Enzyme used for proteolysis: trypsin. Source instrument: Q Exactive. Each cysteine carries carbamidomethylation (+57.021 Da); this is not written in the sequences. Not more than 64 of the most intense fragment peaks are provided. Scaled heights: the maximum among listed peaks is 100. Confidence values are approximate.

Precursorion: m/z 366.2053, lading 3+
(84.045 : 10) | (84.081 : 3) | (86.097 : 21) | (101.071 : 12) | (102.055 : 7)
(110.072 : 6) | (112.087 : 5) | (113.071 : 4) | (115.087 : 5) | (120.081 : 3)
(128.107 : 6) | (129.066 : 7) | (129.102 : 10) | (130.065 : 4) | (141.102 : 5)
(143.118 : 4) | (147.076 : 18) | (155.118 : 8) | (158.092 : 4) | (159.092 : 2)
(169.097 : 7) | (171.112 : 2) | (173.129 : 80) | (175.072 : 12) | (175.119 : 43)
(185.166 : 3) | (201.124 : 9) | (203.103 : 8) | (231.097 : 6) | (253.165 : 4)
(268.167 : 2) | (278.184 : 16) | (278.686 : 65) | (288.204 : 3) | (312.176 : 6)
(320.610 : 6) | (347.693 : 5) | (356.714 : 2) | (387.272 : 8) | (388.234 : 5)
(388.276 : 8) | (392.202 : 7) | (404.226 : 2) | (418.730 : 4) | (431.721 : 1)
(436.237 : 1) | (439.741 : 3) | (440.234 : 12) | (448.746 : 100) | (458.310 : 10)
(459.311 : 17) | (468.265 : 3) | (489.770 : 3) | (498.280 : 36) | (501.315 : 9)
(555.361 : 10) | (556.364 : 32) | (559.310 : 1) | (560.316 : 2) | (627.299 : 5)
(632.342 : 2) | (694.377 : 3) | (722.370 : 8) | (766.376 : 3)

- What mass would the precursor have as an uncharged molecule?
  By the relation M = (m/z − 1.00728) × 3, M is 1095.594 Da.

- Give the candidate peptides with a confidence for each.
  #1 TVLREWHR 0.99

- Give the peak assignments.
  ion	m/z
y6 2+	448.746
a2	173.129
y1	175.119
y7 2+	498.280
immonium L/I	86.097
y6-NH3 2+	440.234
immonium E-H2O	84.045
b2	201.124
y5 2+	392.202
immonium E	102.055
immonium H	110.072
y2	312.176
y4	627.299
immonium R-NH3	112.087
y1-NH3	158.092
y6-H2O 2+	439.741
y7-NH3 2+	489.770
y5-NH3	766.376
immonium W	159.092

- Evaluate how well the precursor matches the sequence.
  The calculated m/z comes out at 366.2052, for an error of +0.3 ppm.

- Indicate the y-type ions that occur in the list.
  y1, y2, y4, y5, y6 and y7.